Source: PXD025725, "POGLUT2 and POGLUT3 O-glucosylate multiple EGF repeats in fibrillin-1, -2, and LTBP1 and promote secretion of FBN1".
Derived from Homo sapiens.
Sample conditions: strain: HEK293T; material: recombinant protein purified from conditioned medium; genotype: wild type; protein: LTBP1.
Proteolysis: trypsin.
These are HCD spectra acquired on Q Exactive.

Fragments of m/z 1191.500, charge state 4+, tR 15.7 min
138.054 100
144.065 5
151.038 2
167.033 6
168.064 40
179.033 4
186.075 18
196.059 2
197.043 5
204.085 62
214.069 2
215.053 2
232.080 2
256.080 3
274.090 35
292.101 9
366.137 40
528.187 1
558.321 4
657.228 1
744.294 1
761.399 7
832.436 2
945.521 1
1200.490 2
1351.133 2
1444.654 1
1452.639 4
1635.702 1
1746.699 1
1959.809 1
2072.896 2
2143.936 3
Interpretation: unassigned
Observed mass: 4761.971 Da